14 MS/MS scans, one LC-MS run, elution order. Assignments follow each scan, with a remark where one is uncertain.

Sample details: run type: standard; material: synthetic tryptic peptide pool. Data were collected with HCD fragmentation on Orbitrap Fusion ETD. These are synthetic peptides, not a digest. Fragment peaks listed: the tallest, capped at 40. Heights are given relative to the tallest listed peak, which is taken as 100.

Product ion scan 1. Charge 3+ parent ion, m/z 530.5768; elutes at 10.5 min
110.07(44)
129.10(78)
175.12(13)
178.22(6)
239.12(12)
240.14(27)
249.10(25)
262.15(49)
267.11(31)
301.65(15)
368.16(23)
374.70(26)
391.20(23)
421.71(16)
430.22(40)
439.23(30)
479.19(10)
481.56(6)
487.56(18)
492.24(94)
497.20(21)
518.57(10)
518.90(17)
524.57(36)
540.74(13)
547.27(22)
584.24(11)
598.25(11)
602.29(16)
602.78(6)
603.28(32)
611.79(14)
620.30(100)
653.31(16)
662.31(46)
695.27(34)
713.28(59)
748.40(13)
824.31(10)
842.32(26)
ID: [+42.0106]-SHTETDEKQTESR, fairly confident
Fragment matches: 175.12: y1, 262.15: y2, 391.20: y3, 492.24: y4, 620.30: y5, 748.40: y6, 374.70: y6++, 439.23: y7++, 547.27: y9++, 611.79: y10++, 662.31: y11++, 487.56: y12+++, 267.11: b2, 368.16: b3, 497.20: b4, 249.10: b4++, 598.25: b5, 713.28: b6, 842.32: b7, 602.29: y5-H2O, 603.28: y5-NH3, 301.65: y5-H2O++, 430.22: y7-H2O++, 602.78: y10-H2O++, 653.31: y11-H2O++, 479.19: b4-H2O, 695.27: b6-H2O, 824.31: b7-H2O, 540.74: b9-H2O++, 239.12: a2, 524.57: prec-H2O+++, 110.07: imm. H

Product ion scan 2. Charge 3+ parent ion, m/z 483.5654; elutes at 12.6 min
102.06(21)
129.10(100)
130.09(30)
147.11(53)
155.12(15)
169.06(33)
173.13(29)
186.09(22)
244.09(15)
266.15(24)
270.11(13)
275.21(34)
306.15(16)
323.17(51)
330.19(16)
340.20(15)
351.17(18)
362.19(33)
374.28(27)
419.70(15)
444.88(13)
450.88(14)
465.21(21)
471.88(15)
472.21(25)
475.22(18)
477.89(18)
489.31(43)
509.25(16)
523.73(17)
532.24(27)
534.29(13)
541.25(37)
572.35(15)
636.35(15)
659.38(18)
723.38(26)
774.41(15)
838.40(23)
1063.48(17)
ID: GQTVNE[-18.0106]DSM[+15.9949]DVKK, leaning; GQT[-18.0106]VNEDSM[+15.9949]DVKK, doubtful
Fragment matches for the leading candidate: 147.11: y1, 275.21: y2, 374.28: y3, 489.31: y4, 636.35: y5, 723.38: y6, 362.19: y6++, 838.40: y7, 419.70: y7++, 475.22: y8++, 1063.48: y9, 532.24: y9++, 186.09: b2, 129.10: y1-H2O, 130.09: y1-NH3, 572.35: y5-CH4SO, 659.38: y6-CH4SO, 330.19: y6-CH4SO++, 774.41: y7-CH4SO, 523.73: y9-NH3++, 169.06: b2-NH3, 270.11: b3-NH3, 477.89: prec-NH3+++

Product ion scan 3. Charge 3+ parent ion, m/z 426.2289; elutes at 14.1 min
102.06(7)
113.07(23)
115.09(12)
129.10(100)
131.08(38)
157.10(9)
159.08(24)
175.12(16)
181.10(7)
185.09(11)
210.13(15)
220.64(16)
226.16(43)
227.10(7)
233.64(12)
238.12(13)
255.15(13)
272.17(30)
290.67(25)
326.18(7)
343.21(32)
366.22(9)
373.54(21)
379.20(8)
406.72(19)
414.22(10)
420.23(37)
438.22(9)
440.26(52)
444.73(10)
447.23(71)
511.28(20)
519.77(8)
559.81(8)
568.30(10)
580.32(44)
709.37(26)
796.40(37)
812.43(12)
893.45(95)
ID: GTPKPSEGT[-18.0106]PAPR, fairly confident
Fragment matches: 175.12: y1, 272.17: y2, 343.21: y3, 440.26: y4, 220.64: y4++, 580.32: y6, 290.67: y6++, 709.37: y7, 796.40: y8, 893.45: y9, 447.23: y9++, 511.28: y10++, 559.81: y11++, 373.54: y11+++, 159.08: b2, 255.15: y2-NH3, 326.18: y3-NH3, 438.22: y9-H2O++, 238.12: b3-H2O, 366.22: b4-H2O, 131.08: a2, 420.23: prec-H2O+++, 157.10: internal PS-CO, 181.10: internal T[-18.0106]P, 185.09: internal PS, 226.16: internal PK, 102.06: imm. E

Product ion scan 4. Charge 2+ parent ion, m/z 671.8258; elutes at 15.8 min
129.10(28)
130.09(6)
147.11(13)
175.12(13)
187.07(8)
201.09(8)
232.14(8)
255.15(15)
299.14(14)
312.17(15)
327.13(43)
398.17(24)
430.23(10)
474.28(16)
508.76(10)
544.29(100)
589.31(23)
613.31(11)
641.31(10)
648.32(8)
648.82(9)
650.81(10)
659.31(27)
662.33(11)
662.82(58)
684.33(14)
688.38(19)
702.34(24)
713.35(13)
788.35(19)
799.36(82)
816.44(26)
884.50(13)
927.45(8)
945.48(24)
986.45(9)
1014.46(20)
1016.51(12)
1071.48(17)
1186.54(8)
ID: ES[-18.0106]GAAEQVDNKGR, tentative; E[-18.0106]SGAAEQVDNKGR, tentative
Fragment matches for the leading candidate: 175.12: y1, 232.14: y2, 474.28: y4, 589.31: y5, 688.38: y6, 816.44: y7, 945.48: y8, 1016.51: y9, 508.76: y9++, 544.29: y10++, 327.13: b4, 398.17: b5, 299.14: a4, 662.82: prec-H2O++, 201.09: internal AE

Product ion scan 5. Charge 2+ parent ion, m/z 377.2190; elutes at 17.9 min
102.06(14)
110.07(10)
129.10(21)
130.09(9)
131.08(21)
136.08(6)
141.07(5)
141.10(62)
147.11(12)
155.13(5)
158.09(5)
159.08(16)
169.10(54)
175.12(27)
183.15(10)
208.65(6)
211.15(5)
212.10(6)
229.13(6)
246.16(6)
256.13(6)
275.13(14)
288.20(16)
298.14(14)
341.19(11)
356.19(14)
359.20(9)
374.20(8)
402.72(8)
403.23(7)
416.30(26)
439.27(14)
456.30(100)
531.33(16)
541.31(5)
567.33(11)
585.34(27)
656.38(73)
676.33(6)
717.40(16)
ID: PAEPLAR, confident
Fragment matches: 175.12: y1, 246.16: y2, 456.30: y4, 585.34: y5, 656.38: y6, 169.10: b2, 298.14: b3, 158.09: y1-NH3, 229.13: y2-NH3, 439.27: y4-NH3, 567.33: y5-H2O, 141.10: a2, 183.15: internal PL-CO, 211.15: internal PL, 102.06: imm. E

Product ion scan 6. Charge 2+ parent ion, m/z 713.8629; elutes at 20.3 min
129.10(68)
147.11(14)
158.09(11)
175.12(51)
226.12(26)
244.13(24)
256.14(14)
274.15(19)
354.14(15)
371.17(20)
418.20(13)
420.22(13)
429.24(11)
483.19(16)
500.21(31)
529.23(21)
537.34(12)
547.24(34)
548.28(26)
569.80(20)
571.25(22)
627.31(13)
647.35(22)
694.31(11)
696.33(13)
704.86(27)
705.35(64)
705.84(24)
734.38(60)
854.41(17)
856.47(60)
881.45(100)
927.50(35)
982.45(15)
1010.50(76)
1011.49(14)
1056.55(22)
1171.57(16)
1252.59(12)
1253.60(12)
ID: [+42.0106]-GRDEAPSVQQAAR, leaning
Fragment matches: 175.12: y1, 856.47: y8, 927.50: y9, 1056.55: y10, 1171.57: y11, 256.14: b2, 371.17: b3, 500.21: b4, 571.25: b5, 854.41: b8, 982.45: b9, 1252.59: b12, 158.09: y1-NH3, 420.22: y8-NH3++, 354.14: b3-NH3, 483.19: b4-NH3, 547.24: b10-NH3++, 704.86: prec-H2O++, 705.35: prec-NH3++, 705.84: prec-NH3++ isotope, 1253.60: b12 isotope

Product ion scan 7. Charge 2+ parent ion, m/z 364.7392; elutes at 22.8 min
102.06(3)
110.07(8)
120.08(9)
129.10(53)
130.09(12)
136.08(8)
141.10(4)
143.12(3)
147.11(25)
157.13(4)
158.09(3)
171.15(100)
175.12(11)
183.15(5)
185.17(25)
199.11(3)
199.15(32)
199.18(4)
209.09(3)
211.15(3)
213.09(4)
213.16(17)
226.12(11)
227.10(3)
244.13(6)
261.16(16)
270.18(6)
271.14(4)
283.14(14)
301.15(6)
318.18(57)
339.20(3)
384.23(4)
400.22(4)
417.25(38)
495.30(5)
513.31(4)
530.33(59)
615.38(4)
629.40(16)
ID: VVLVGNK, confident
Fragment matches: 147.11: y1, 261.16: y2, 318.18: y3, 417.25: y4, 530.33: y5, 629.40: y6, 199.15: b2, 129.10: y1-H2O, 130.09: y1-NH3, 244.13: y2-NH3, 301.15: y3-NH3, 400.22: y4-NH3, 513.31: y5-NH3, 171.15: a2, 185.17: internal VL-CO, 213.16: internal VL, 270.18: internal LVG, 271.14: internal VGN, 384.23: internal LVGN

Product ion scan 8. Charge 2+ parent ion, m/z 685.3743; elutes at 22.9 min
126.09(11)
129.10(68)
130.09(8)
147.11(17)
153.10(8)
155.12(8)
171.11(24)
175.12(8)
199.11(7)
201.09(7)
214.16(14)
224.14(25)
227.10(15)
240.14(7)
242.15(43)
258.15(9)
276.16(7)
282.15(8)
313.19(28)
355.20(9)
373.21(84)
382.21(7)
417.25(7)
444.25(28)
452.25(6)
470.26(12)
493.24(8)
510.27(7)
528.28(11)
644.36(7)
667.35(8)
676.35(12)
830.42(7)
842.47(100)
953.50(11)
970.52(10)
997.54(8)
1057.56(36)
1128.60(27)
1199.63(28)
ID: [+42.0106]-KAASQPTSLAPEK, fairly confident
Fragment matches: 147.11: y1, 276.16: y2, 373.21: y3, 444.25: y4, 644.36: y6, 842.47: y8, 970.52: y9, 1057.56: y10, 1128.60: y11, 1199.63: y12, 171.11: b1, 242.15: b2, 313.19: b3, 528.28: b5, 997.54: b10, 129.10: y1-H2O, 130.09: y1-NH3, 258.15: y2-H2O, 355.20: y3-H2O, 953.50: y9-NH3, 224.14: b2-H2O, 382.21: b4-H2O, 510.27: b5-H2O, 214.16: a2, 199.11: internal PT, 227.10: internal PE, 470.26: internal PTSLA

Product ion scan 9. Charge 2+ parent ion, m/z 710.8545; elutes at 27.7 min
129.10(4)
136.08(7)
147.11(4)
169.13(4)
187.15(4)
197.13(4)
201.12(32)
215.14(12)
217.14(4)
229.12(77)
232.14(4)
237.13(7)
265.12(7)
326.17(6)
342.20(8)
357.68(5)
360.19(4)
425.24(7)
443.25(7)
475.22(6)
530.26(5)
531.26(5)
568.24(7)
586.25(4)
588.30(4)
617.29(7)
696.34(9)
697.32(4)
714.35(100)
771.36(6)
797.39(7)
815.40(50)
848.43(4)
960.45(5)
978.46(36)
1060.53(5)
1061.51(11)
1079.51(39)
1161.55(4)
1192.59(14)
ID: VEITYTPSD[-18.0106]GTQK, tentative; VEITYTPSDGT[-18.0106]QK, doubtful
Fragment matches for the leading candidate: 147.11: y1, 530.26: y5, 617.29: y6, 714.35: y7, 357.68: y7++, 815.40: y8, 978.46: y9, 1079.51: y10, 1192.59: y11, 229.12: b2, 342.20: b3, 443.25: b4, 129.10: y1-H2O, 696.34: y7-H2O, 697.32: y7-NH3, 797.39: y8-H2O, 960.45: y9-H2O, 425.24: b4-H2O, 588.30: b5-H2O, 201.12: a2, 187.15: internal IT-CO, 197.13: internal IT-H2O, 215.14: internal IT, 237.13: internal TY-CO, 265.12: internal TY, 568.24: internal PSD[-18.0106]GTQ, 136.08: imm. Y

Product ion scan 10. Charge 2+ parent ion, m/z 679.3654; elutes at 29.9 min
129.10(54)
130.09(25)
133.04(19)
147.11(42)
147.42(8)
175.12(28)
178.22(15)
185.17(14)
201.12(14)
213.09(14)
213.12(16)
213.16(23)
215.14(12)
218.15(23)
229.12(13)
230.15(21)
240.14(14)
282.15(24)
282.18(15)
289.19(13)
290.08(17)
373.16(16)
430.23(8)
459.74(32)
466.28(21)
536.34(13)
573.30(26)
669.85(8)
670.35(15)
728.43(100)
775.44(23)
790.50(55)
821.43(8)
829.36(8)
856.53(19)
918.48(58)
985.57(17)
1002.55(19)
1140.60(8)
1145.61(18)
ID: [+42.0106]-GLC[+57.0215]EKPLASAAAK, fairly confident
Fragment matches: 147.11: y1, 218.15: y2, 289.19: y3, 728.43: y8, 856.53: y9, 985.57: y10, 1145.61: y11, 573.30: y11++, 213.12: b2, 373.16: b3, 129.10: y1-H2O, 130.09: y1-NH3, 201.12: y2-NH3, 430.23: y5-NH3, 282.18: internal PLA, 290.08: internal C[+57.0215]E, 133.04: imm. C(cam)

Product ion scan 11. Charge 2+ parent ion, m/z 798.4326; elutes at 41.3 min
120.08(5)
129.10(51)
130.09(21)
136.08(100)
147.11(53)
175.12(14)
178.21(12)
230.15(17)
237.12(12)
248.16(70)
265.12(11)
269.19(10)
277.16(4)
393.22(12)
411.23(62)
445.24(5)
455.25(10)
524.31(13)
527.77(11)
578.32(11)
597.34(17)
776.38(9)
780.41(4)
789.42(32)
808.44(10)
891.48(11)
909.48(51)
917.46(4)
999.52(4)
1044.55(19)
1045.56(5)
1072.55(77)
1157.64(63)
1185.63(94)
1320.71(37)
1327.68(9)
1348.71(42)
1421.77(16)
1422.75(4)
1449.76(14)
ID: [+42.0106]-LIGDRPNTYIYTK, fairly confident
Fragment matches: 147.11: y1, 248.16: y2, 411.23: y3, 524.31: y4, 999.52: y8, 578.32: y9++, 1327.68: y11, 269.19: b2, 597.34: b5, 808.44: b7, 909.48: b8, 455.25: b8++, 1072.55: b9, 1185.63: b10, 1348.71: b11, 1449.76: b12, 129.10: y1-H2O, 130.09: y1-NH3, 230.15: y2-H2O, 393.22: y3-H2O, 1422.75: y12-H2O, 891.48: b8-H2O, 527.77: b9-H2O++, 1044.55: a9, 1157.64: a10, 1320.71: a11, 1421.77: a12, 789.42: prec-H2O++, 237.12: internal TY-CO, 265.12: internal TY, 277.16: internal YI, 136.08: imm. Y, 1045.56: a9 isotope

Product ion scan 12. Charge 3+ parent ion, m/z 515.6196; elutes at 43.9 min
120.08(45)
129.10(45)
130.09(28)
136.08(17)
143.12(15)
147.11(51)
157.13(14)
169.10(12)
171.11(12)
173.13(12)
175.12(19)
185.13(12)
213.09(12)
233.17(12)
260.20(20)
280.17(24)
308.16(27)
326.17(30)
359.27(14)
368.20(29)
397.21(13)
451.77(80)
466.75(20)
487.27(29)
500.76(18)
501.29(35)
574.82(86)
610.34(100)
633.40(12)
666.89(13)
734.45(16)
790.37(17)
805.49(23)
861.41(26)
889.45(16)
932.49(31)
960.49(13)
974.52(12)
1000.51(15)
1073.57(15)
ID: ET[-18.0106]LAFREELDVLK, tentative; E[-18.0106]TLAFREELDVLK, tentative
Fragment matches for the leading candidate: 147.11: y1, 260.20: y2, 359.27: y3, 501.29: y8++, 574.82: y9++, 610.34: y10++, 666.89: y11++, 213.09: b2, 326.17: b3, 397.21: b4, 129.10: y1-H2O, 130.09: y1-NH3, 308.16: b3-H2O, 157.13: internal LA-CO, 185.13: internal LA, 120.08: imm. F

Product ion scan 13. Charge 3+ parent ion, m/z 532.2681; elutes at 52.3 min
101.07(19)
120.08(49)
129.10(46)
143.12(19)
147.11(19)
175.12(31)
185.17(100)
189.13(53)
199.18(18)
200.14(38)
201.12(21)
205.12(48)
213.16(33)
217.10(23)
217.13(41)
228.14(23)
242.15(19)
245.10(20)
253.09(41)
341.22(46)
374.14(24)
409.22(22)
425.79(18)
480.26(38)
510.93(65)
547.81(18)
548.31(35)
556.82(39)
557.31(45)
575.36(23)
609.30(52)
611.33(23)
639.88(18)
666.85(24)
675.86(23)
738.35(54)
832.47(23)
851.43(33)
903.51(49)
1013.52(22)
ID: [+26.0157]-M[+15.9949]AELEKLEEAFSR, leaning
Fragment matches: 175.12: y1, 409.22: y3, 480.26: y4, 609.30: y5, 738.35: y6, 851.43: y7, 611.33: y10++, 675.86: y11++, 245.10: b2, 374.14: b3, 666.85: y11-H2O++, 217.10: a2, 510.93: prec-CH4SO+++, 120.08: imm. F

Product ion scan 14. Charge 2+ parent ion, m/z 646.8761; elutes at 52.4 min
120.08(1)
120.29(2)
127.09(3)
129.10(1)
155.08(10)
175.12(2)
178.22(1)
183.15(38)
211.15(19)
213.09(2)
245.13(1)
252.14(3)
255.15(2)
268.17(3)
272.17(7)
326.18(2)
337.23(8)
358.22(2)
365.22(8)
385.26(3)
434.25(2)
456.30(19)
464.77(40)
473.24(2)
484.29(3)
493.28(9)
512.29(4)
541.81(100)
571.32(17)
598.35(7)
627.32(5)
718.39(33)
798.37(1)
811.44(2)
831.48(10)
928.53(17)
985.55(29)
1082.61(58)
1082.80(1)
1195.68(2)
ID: PLPGPLFDALPR, confident
Fragment matches: 175.12: y1, 272.17: y2, 385.26: y3, 456.30: y4, 571.32: y5, 718.39: y6, 831.48: y7, 928.53: y8, 464.77: y8++, 985.55: y9, 493.28: y9++, 1082.61: y10, 541.81: y10++, 598.35: y11++, 211.15: b2, 365.22: b4, 255.15: y2-NH3, 183.15: a2, 337.23: a4, 127.09: internal PG-CO, 155.08: internal PG, 252.14: internal PGP, 268.17: internal LPG, 358.22: internal PLF, 473.24: internal PLFD, 512.29: internal PGPLF, 627.32: internal PGPLFD, 120.08: imm. F